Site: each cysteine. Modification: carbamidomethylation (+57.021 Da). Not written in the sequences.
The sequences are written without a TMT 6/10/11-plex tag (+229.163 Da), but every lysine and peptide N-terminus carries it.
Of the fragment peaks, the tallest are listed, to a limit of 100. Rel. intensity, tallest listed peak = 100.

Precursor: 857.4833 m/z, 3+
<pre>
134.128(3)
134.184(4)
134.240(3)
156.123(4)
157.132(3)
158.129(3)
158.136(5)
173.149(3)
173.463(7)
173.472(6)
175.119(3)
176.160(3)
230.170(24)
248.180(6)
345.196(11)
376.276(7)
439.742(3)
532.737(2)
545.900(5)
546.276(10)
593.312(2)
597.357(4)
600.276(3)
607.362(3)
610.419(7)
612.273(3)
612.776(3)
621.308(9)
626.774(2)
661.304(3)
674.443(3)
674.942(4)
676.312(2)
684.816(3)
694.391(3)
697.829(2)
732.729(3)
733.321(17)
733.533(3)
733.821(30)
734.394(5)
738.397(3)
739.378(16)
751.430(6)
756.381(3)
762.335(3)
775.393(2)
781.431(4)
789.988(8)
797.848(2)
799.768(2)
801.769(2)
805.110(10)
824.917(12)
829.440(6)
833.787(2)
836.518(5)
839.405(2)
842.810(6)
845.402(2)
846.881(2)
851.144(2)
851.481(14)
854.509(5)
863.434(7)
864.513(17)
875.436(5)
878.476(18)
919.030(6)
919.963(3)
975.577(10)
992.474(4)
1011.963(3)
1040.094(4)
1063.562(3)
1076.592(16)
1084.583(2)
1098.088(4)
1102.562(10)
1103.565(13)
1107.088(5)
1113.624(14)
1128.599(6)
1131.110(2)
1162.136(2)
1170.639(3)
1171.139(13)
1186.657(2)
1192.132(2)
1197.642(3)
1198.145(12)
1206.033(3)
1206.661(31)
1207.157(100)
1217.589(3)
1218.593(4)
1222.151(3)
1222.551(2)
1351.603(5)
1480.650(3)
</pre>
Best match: DFEIEETEEEKKK
ID confidence: almost certain, 99%
Calculated mass: 2569.4298 Da
Precursor mass error: -0.7 ppm
Explained intensity: 23%
Cleavages seen: 11 of 12
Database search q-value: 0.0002
Protein: Heat shock protein hsp90-like protein (CTHT_0068330, G0SH15)
Protein positions: 528-540
Species: Chaetomium thermophilum
Measured neutral mass: 2569.428 Da
Labelled peaks:
230.170: tag ion
345.196: b1
376.276: y1
545.900: y3^2
593.312: a3
610.419: y4^2
621.308: b3
674.942: y5^2
733.533: y2
734.394: b4
789.988: y7^2
851.481: p-18^3
854.509: y8^2
863.434: b5
919.030: y9^2
975.577: y10^2
992.474: b6
1040.094: y11^2
1098.088: b12^2
1113.624: y12^2
1351.603: b9
1480.650: b10

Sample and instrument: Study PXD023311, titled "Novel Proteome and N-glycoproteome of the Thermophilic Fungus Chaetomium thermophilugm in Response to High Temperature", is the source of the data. Sample origin: Thermochaetoides thermophila. Enzymatic digestion was performed using trypsin. For these measurements the instrument was Q Exactive Plus and fragmentation was done by HCD.